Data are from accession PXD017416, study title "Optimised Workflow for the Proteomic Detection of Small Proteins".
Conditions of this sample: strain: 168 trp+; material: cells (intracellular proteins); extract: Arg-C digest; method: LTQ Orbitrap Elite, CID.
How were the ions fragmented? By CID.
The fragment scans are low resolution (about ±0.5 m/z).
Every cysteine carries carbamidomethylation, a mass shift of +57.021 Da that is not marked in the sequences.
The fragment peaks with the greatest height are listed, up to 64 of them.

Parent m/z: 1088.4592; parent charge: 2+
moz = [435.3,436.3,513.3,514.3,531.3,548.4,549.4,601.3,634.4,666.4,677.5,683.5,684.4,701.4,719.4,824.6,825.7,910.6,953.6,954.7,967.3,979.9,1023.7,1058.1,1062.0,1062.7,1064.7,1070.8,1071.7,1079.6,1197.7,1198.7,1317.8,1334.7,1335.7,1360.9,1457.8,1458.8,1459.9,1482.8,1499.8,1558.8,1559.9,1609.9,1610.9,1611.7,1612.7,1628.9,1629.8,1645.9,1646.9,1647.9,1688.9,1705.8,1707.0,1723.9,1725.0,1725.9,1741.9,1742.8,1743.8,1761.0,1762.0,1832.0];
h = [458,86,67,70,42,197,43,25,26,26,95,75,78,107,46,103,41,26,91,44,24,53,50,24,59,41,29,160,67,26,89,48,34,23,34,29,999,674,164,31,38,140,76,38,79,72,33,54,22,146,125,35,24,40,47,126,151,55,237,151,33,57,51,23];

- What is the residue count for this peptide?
  18 residues in total.

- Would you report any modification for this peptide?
  No, none.

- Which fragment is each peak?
  435.3 y3
548.4 y4
677.5 y5
824.6 y6
953.6 y7
1197.7 y9
1360.9 y10
1457.8 y11
1558.8 y12
1645.9 y13
1761.0 y14
1832.0 y15
967.3 y16++
531.3 b5
719.4 b7
1499.8 b13
1741.9 b15
1064.7 y8-H2O
513.3 b5-H2O
514.3 b5-NH3
601.3 b6-NH3
701.4 b7-H2O
1334.7 b12-H2O
1335.7 b12-NH3
1482.8 b13-NH3
1610.9 b14-H2O
1723.9 b15-H2O
1079.6 prec-H2O++
436.3 y3 M+1
549.4 y4 M+1
825.7 y6 M+1
954.7 y7 M+1
1198.7 y9 M+1
1458.8 y11 M+1
1559.9 y12 M+1
1646.9 y13 M+1
1762.0 y14 M+1

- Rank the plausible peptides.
  QDTADSTPYDEEFEIPYR [confident]

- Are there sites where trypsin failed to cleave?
  No site was missed.

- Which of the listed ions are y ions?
  y3, y4, y5, y6, y7, y9, y10, y11, y12, y13, y14, y15 and y16.

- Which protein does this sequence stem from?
  Succinate dehydrogenase iron-sulfur subunit (sdhB, P08066), residues 14 to 31.

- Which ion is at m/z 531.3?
  Peak at m/z 531.3, assigned b5: the first 5 residues (QDTAD), charge 1+.